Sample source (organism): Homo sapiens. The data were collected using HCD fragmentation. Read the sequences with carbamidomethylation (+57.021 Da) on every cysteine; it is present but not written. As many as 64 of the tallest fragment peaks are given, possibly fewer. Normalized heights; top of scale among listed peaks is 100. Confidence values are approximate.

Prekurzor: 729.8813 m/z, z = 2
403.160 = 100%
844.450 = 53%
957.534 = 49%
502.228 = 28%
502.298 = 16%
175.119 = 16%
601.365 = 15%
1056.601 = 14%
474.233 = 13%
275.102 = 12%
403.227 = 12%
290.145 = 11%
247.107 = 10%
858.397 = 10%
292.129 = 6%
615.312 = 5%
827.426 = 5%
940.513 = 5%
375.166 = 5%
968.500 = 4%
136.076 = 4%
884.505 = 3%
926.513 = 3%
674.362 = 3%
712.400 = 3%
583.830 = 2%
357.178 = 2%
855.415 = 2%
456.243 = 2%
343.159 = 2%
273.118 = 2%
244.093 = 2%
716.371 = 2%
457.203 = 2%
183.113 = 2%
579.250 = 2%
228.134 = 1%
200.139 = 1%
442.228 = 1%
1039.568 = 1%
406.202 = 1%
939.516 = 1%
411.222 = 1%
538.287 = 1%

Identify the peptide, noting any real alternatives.
(-17.03)-QYQVLNEVVIDR
Probability correct: 0.99

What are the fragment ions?
175.119: y1 +R
290.145: y2 +D
403.227: y3 +I
502.298: y4 +V
601.365: y5 +V
844.450: y7 +NE
957.534: y8 +L
1056.601: y9 +V
674.362: y11²⁺ +YQ
275.102: b2 +(-17.03)-QY
403.160: b3 +Q
502.228: b4 +V
615.312: b5 +L
858.397: b7 +NE
273.118: y2-NH3
712.400: y6-H2O
827.426: y7-NH3
939.516: y8-H2O
940.513: y8-NH3
1039.568: y9-NH3
583.830: y10-H2O²⁺
247.107: a2
375.166: a3
474.233: a4
200.139: QV-CO internal
228.134: QV internal
244.093: NE internal
292.129: YQ internal
343.159: NEV internal
357.178: LNE internal
442.228: NEVV internal
456.243: VLNE internal
136.076: imm Y

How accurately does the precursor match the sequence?
The calculated value is m/z 729.8830, and the resulting error is -2.3 ppm.

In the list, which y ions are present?
y1, y2, y3, y4, y5, y7, y8, y9 and y11.